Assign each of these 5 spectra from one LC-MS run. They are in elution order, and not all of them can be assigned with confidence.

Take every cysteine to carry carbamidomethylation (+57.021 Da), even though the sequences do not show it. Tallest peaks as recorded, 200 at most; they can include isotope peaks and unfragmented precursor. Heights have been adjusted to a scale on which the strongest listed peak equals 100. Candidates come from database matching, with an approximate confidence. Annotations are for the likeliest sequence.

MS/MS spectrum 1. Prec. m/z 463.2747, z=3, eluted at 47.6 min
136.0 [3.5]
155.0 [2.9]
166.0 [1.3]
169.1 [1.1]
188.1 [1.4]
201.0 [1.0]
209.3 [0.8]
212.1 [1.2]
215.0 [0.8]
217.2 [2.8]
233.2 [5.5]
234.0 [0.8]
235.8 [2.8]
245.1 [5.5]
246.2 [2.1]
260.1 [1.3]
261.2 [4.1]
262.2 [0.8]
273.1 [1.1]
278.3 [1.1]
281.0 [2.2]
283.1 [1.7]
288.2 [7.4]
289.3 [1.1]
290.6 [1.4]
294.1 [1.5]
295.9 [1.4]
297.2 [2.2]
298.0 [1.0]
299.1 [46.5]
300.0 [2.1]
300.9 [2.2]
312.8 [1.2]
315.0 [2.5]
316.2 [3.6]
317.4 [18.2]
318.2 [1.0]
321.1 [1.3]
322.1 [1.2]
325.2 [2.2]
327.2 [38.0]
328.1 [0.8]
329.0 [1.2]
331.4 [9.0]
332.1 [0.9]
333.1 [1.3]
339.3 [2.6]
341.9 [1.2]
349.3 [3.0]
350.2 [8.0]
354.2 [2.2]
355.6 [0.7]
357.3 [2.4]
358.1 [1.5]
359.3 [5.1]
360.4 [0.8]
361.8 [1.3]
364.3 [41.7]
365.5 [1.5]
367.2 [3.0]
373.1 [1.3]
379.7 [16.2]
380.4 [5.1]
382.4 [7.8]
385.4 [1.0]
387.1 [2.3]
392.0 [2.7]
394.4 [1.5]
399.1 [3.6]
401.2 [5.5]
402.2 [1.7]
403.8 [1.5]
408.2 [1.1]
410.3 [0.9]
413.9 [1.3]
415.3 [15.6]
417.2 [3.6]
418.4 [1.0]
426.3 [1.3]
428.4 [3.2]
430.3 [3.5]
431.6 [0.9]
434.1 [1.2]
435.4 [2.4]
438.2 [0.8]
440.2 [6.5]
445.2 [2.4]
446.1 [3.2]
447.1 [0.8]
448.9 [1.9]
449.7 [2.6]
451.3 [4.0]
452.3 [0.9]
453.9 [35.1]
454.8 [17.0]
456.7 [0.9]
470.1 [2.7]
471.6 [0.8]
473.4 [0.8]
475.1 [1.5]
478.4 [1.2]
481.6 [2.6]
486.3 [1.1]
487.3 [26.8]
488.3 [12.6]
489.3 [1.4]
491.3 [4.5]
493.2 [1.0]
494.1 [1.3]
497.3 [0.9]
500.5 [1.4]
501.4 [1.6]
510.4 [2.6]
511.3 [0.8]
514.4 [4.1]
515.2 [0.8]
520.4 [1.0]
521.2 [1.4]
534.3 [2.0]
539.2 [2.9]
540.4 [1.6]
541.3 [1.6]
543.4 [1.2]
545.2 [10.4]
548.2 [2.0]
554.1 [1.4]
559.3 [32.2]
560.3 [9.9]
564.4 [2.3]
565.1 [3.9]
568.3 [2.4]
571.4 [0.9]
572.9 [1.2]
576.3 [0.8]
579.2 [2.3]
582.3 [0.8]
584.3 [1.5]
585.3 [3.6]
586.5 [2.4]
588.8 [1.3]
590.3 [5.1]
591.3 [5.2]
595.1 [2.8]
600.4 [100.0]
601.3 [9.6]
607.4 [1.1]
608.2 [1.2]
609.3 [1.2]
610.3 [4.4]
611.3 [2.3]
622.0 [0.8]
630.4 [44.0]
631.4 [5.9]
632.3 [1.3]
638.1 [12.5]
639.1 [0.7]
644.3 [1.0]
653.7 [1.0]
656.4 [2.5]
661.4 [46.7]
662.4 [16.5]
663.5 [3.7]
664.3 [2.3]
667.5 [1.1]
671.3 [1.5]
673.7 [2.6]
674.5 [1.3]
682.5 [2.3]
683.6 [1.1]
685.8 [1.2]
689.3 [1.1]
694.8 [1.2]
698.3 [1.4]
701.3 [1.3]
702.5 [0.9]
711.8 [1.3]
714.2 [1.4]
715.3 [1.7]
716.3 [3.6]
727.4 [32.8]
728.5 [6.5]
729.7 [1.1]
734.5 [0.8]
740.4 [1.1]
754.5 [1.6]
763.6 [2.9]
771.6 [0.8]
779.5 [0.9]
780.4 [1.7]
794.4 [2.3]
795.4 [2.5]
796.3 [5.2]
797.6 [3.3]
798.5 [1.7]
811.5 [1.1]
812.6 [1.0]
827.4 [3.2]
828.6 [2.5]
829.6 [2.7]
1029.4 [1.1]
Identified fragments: 359.3 (y3 +IVK); 488.3 (y4 +E); 559.3 (y5 +A); 630.4 (y6 +A); 727.4 (y7 +P); 364.3 (y7^2); 564.4 (y10^2 +RPF); 638.1 (y11^2 +F); 261.2 (b2 +LF); 417.2 (b3 +R); 514.4 (b4 +P); 661.4 (b5 +F); 331.4 (b5^2); 379.7 (b6^2 +P); 415.3 (b7^2 +A); 233.2 (a2); 360.4 (y3 13C); 418.4 (b3 13C); 489.3 (y4 13C); 515.2 (b4 13C); 560.3 (y5 13C); 631.4 (y6 13C); 662.4 (b5 13C); 728.5 (y7 13C)
Interpretation: LFRPFPAAEIVK
Est. probability: 0.99
Modified residues: none | Elemental formula: C68H106N16O15 | Calculated mass: 1386.8024 Da | Peptide ends: one end was not made by the enzyme

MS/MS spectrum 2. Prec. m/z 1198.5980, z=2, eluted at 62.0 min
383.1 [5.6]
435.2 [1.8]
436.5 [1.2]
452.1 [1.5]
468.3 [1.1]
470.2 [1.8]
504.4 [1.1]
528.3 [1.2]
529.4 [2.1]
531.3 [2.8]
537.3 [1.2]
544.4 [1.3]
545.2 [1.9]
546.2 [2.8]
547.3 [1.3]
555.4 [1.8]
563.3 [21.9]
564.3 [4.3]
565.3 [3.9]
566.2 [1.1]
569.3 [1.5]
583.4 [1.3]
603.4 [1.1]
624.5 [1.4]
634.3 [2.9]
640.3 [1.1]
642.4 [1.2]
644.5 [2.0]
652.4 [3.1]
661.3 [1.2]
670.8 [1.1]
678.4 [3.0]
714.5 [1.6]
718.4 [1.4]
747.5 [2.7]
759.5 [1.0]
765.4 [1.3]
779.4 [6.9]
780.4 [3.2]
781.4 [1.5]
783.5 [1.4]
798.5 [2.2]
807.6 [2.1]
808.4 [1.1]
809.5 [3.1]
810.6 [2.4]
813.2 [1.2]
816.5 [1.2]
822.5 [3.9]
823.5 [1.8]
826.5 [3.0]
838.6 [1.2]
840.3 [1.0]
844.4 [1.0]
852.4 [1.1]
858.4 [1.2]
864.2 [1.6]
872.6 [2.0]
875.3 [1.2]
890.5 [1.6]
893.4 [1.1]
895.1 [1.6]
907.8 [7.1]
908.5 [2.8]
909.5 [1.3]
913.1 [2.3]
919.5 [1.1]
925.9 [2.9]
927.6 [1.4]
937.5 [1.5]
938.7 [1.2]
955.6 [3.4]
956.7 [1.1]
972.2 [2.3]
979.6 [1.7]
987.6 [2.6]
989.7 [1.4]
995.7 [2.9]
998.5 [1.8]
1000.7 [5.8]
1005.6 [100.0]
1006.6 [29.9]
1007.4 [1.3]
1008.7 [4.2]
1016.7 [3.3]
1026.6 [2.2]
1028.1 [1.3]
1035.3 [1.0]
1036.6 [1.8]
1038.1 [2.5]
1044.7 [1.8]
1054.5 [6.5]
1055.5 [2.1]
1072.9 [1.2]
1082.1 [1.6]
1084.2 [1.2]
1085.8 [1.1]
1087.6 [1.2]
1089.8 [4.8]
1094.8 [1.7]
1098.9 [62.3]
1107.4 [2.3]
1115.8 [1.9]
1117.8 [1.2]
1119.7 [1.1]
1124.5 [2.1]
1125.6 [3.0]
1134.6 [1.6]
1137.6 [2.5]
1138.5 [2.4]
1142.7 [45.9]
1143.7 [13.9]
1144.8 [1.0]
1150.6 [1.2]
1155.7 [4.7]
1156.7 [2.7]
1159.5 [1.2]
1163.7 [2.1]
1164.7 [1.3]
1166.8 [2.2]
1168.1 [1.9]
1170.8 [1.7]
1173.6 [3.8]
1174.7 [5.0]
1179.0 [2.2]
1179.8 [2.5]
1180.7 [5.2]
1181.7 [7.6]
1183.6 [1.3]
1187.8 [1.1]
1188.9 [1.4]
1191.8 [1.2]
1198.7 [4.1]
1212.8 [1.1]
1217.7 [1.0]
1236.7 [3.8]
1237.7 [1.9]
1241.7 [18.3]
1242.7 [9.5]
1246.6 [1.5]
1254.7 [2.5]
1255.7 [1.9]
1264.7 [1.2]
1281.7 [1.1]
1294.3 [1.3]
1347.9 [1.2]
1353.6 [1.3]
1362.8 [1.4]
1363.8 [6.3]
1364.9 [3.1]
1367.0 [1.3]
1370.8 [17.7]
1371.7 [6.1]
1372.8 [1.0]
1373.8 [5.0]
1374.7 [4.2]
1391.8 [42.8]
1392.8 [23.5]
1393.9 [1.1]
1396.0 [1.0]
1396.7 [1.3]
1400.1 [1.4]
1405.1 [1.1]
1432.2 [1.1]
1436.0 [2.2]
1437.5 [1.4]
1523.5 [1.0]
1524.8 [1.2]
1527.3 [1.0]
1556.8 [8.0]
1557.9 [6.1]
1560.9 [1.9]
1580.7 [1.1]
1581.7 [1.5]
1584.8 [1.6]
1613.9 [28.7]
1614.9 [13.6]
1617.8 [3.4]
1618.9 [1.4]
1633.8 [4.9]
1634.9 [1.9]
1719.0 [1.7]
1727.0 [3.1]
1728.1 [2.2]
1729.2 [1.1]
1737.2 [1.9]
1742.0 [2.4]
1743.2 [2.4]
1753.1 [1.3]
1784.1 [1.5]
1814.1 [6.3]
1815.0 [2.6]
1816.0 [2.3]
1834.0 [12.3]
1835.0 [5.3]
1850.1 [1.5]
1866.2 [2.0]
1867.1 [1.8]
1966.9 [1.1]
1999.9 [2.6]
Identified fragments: 563.3 (y4); 678.4 (y5 +D); 779.4 (y6 +T); 908.5 (y7 +E); 1005.6 (y8 +P); 1142.7 (y9 +H); 1241.7 (y10 +V); 1370.8 (y11 +E); 1556.8 (y12 +W); 1613.9 (y13 +G); 807.6 (y13^2); 1727.0 (y14 +I); 1814.1 (y15 +S); 972.2 (y16^2 +E); 1000.7 (y17^2 +G); 1098.9 (y19^2 +PV); 1026.6 (b10); 1155.7 (b11 +E); 1254.7 (b12 +V); 1391.8 (b13 +H); 1617.8 (b15 +PE); 1834.0 (b17 +TD); 987.6 (y8-H2O); 1125.6 (y9-NH3); 652.4 (b7-H2O); 822.5 (b9-H2O); 1008.7 (b10-H2O); 1137.6 (b11-H2O); 1236.7 (b12-H2O); 1373.8 (b13-H2O); 1363.8 (a13); 564.3 (y4 13C); 780.4 (y6 13C); 823.5 (b9-H2O 13C); 909.5 (y7 13C); 1006.6 (y8 13C); 1143.7 (y9 13C); 1156.7 (b11 13C); 1237.7 (b12-H2O 13C); 1242.7 (y10 13C); 1255.7 (b12 13C); 1371.7 (y11 13C); 1374.7 (b13-H2O 13C); 1392.8 (b13 13C); 1557.9 (y12 13C); 1614.9 (y13 13C); 1618.9 (b15 13C); 1728.1 (y14 13C); 1815.0 (y15 13C); 1835.0 (b17 13C)
Interpretation: SIPVGESIGWEVHPETDQFLR
Est. probability: 0.99
Modified residues: none | Elemental formula: C108H162N28O34 | Calculated mass: 2395.1808 Da | Protein's organism: Cutibacterium granulosum | Peptide ends: one end was not made by the enzyme

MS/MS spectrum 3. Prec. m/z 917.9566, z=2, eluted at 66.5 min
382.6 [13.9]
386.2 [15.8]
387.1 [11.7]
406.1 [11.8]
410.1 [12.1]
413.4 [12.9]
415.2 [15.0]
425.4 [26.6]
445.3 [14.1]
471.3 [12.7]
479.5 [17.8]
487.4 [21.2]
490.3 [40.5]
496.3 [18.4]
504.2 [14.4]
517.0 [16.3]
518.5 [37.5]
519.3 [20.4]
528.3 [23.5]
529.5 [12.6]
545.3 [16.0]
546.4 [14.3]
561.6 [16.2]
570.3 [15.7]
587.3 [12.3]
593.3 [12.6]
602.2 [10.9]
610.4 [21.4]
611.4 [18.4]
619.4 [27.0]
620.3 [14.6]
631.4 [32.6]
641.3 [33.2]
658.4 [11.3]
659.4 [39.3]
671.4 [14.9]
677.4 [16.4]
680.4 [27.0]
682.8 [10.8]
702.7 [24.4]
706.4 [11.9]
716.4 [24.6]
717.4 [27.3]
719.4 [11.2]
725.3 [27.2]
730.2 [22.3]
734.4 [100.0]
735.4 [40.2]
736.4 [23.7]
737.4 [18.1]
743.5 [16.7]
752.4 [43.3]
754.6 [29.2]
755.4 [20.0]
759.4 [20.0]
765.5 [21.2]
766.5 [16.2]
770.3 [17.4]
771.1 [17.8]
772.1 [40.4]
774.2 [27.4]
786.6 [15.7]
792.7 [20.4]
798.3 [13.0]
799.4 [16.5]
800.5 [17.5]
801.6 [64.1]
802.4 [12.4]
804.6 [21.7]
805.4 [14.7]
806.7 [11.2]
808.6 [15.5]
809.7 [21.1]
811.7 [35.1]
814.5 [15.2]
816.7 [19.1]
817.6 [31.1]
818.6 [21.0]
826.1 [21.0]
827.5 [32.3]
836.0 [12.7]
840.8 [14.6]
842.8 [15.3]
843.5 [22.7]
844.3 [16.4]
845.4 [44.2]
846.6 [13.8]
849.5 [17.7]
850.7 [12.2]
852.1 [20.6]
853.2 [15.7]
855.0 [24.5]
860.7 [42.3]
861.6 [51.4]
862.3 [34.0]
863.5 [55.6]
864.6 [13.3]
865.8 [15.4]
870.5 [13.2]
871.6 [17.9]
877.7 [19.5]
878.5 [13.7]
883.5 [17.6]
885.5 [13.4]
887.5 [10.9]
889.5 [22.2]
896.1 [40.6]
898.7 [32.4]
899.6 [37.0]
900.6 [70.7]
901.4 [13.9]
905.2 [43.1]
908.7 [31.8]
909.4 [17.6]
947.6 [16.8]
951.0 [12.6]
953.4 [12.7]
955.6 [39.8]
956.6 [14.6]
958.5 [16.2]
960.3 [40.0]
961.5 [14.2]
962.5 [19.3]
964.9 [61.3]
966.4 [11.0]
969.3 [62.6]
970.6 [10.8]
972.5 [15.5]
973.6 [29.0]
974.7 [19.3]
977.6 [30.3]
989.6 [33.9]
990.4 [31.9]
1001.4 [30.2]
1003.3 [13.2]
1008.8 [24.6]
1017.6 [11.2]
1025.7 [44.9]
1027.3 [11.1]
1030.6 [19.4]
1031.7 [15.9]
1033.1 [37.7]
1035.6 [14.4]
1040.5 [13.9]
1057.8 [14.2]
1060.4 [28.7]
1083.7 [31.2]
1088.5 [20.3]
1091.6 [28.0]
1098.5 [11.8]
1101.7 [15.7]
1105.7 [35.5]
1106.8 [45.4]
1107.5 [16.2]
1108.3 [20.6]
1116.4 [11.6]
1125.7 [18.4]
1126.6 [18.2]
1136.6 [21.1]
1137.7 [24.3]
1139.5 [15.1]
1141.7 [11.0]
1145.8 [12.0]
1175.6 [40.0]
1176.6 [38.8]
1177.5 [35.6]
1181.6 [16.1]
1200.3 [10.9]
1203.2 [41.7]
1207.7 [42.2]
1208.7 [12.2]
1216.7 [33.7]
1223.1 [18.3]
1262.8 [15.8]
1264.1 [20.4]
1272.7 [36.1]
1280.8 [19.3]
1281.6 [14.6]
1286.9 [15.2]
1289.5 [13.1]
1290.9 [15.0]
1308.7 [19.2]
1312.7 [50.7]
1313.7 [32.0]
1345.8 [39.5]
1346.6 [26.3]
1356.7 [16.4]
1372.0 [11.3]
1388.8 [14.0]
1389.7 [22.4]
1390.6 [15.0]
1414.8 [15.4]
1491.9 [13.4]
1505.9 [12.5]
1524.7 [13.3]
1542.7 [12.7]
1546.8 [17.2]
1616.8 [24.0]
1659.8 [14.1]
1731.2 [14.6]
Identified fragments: 490.3 (y4); 619.4 (y5 +E); 734.4 (y6 +N(+0.98)); 805.4 (y7 +A); 752.4 (y13^2); 445.3 (b4); 546.4 (b5 +T); 659.4 (b6 +L); 973.6 (b8 +WQ); 1030.6 (b9 +G); 1101.7 (b10 +A); 1216.7 (b11 +N(+0.98)); 1345.8 (b12 +E); 386.2 (y3-NH3); 717.4 (y6-NH3); 528.3 (b5-H2O); 641.3 (b6-H2O); 827.5 (b7-H2O); 955.6 (b8-H2O); 1414.8 (b13-H2O); 631.4 (a6); 908.7 (precursor-H2O^2); 620.3 (y5 13C); 735.4 (y6 13C); 956.6 (b8-H2O 13C); 974.7 (b8 13C); 1031.7 (b9 13C)
Interpretation: TMVLTLWQGAN(+0.98)ESVER
Est. probability: 0.95
Modified residues: deamidation on N11 | Elemental formula: C79H127N21O27S | Calculated mass: 1833.8931 Da

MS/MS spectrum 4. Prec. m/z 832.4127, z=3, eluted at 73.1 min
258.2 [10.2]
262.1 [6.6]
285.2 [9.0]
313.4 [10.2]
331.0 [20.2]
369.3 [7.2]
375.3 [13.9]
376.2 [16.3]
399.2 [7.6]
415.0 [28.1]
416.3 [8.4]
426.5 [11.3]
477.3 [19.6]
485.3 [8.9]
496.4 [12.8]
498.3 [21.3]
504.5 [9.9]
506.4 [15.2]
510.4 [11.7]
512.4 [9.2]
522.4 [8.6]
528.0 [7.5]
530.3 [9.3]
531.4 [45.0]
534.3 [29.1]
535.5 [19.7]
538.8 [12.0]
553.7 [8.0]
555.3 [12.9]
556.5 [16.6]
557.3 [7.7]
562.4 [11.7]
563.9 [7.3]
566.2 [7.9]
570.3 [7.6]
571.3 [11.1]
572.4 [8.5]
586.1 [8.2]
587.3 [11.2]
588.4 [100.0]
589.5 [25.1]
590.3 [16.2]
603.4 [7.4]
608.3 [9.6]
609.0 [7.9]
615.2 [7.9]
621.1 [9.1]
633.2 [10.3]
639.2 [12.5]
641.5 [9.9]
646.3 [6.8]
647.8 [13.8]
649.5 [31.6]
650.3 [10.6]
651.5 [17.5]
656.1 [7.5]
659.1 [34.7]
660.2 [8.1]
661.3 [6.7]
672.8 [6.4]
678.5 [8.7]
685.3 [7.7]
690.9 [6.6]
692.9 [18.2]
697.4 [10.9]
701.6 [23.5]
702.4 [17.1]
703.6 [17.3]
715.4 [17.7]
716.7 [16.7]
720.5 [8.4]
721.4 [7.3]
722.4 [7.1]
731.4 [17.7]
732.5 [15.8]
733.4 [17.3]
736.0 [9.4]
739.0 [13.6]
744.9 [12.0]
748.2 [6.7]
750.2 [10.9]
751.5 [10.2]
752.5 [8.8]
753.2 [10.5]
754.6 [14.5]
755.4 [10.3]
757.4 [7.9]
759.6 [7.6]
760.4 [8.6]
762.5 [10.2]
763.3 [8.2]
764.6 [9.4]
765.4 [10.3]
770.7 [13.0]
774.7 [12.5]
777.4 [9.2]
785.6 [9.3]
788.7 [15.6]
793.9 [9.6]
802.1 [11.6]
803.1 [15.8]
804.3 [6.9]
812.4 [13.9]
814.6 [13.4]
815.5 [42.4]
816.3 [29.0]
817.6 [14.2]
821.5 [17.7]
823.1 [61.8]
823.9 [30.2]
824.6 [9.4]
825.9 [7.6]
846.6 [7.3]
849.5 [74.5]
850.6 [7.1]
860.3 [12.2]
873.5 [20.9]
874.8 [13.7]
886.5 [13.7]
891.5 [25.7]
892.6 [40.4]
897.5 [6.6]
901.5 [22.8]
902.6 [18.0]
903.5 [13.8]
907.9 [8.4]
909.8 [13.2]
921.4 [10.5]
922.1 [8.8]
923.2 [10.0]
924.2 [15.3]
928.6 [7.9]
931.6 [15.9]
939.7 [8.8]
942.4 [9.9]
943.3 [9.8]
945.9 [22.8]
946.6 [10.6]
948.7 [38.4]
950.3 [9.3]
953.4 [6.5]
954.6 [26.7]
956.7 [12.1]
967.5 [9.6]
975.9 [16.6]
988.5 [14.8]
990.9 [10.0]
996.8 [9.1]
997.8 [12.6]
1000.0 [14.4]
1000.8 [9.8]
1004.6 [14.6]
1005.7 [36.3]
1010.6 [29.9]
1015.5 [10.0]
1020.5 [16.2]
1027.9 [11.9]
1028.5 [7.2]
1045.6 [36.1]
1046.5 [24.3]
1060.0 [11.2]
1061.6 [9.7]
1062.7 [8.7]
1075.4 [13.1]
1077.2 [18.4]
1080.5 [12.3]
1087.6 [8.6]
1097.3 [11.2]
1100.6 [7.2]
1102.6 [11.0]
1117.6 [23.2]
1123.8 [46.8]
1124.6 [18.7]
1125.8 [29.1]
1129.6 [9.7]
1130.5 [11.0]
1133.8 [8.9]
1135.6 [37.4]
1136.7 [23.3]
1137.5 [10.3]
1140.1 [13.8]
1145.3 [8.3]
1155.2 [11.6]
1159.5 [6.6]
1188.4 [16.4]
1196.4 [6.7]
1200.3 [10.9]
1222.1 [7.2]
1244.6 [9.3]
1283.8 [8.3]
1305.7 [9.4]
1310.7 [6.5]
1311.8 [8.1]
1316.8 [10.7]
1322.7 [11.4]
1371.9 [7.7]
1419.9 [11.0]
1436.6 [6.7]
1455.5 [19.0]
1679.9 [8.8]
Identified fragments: 262.1 (y2 +SR); 375.3 (y3 +L); 531.4 (y5 +GV); 588.4 (y6 +G); 701.6 (y7 +I); 815.5 (y8 +N); 928.6 (y9 +L); 788.7 (y15^2); 873.5 (y17^2 +VA); 923.2 (y18^2 +V); 1004.6 (y19^2 +Y); 849.5 (b8); 954.6 (b18^2); 1117.6 (b22^2); 570.3 (y6-H2O); 571.3 (y6-NH3); 1436.6 (b14-H2O); 589.5 (y6 13C); 850.6 (b8 13C)
Interpretation: ETGAEYVVAGDN(+0.98)SCLLNIGGVLSR
Est. probability: 0.75
Close rivals: ETGAEYVVAGDNSCLLN(+0.98)IGGVLSR 0.05
Same sequence; the site is what is uncertain.

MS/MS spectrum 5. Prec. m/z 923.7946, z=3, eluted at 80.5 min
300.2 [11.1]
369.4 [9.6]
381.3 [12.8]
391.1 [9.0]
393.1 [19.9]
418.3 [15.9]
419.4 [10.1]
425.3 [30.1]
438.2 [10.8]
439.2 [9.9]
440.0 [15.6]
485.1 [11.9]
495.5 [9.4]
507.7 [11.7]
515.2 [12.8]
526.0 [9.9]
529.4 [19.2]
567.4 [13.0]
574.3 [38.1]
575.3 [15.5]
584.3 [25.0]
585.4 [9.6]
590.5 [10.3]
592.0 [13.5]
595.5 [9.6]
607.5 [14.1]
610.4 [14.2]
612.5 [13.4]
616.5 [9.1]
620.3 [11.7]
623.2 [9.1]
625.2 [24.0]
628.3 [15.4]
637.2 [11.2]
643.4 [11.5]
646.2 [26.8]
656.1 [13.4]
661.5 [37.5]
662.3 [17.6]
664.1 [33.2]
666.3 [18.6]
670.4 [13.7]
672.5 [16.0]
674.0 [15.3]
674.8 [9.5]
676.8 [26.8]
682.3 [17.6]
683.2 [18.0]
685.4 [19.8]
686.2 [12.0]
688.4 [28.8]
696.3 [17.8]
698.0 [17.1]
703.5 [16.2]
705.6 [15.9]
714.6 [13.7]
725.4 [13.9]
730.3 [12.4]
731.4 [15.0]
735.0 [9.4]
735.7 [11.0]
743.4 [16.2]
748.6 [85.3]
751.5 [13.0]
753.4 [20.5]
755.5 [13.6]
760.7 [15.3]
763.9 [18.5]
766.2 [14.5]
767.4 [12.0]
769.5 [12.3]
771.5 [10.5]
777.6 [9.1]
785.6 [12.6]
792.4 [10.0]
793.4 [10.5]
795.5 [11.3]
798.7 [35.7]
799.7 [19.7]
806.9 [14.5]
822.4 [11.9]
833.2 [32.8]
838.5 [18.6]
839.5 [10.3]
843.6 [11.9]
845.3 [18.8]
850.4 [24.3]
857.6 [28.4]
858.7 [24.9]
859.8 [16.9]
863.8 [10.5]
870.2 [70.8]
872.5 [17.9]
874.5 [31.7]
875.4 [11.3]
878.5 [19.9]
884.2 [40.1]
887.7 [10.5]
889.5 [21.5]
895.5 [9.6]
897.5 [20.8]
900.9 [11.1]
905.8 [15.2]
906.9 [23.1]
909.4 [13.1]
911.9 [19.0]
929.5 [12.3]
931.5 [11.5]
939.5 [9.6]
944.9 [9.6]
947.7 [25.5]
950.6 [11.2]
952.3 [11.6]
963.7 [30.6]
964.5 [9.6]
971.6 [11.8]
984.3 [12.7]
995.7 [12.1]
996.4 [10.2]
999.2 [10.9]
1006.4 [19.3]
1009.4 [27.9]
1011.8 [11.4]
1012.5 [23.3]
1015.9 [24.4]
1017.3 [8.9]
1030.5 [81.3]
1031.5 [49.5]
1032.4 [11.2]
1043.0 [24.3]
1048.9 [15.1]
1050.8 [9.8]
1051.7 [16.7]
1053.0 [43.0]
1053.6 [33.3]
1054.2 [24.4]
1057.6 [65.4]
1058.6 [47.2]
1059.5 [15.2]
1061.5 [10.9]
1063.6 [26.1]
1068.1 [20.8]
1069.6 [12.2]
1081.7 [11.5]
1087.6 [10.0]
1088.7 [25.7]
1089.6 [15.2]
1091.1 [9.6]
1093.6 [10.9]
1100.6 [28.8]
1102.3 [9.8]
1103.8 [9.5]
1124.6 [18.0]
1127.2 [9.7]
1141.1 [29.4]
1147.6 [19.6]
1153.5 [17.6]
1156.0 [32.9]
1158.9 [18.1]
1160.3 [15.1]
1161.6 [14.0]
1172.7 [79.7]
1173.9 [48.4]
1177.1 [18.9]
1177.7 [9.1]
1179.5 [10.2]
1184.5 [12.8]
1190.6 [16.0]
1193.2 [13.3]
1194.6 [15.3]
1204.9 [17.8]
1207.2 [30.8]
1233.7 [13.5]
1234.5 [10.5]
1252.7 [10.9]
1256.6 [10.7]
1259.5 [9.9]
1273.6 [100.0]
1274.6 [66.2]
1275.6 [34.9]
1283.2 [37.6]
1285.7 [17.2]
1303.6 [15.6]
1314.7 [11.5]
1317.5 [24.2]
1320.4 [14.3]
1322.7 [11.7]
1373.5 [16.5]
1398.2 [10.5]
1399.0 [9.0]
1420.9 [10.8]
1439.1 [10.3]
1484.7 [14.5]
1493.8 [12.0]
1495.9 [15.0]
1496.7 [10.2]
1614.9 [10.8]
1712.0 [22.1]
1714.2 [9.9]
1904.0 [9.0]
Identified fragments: 418.3 (y4); 574.3 (y6 +GV); 661.5 (y7 +S); 889.5 (y9 +DL); 1057.6 (y11 +PA); 1172.7 (y12 +D); 1285.7 (y13 +L); 1495.9 (y15 +PL); 748.6 (y15^2); 870.2 (y17^2 +GW); 1053.0 (y21^2); 1204.9 (y24^2 +DGM); 664.1 (b6); 874.5 (b8 +PL); 1030.5 (b10 +GV); 1087.6 (b11 +G); 1273.6 (b12 +W); 798.7 (b15^2 +PLL); 1233.7 (b24^2); 1283.2 (b25^2 +V); 872.5 (y9-NH3); 515.2 (b5-H2O); 646.2 (b6-H2O); 1012.5 (b10-H2O); 643.4 (y13^2 or y7-H2O); 575.3 (y6 13C); 662.3 (y7 13C); 875.4 (b8 13C); 1031.5 (b10 13C); 1058.6 (y11 13C); 1173.9 (y12 13C); 1274.6 (b12 13C); 1496.7 (y15 13C)
Interpretation: WSSDGMPLGVGWPLLDPADLSGVDVGK isolated at M+1
Est. probability: 0.99
Modified residues: none | Elemental formula: C125H190N30O39S | Calculated mass: 2767.3527 Da

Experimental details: The analysed material came from Cutibacterium granulosum DSM 20700. The protease here was trypsin. Note that the data were acquired on Orbitrap Fusion Lumos with CID fragmentation. The fragment scans are low resolution (about ±0.5 m/z).